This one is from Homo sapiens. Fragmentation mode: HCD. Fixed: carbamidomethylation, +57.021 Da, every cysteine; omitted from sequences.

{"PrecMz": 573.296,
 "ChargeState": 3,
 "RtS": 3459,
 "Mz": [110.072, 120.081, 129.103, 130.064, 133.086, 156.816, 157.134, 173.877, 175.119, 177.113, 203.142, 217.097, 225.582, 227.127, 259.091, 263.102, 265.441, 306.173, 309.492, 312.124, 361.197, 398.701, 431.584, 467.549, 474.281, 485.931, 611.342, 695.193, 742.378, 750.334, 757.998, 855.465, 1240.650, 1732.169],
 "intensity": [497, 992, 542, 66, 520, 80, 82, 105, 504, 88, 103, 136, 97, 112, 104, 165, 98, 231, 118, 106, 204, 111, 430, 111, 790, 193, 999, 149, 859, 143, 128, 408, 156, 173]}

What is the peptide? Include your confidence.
{"FDTKEEILMHLWR": "99%"}

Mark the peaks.
immonium H = 110.072, immonium F = 120.081, y1 = 175.119, internal EE = 259.091, b2 = 263.102, y4^2 = 306.173, y2 = 361.197, y3 = 474.281, y11^3 = 485.931, y4 = 611.342, y5 = 742.378, b6 = 750.334, y6 = 855.465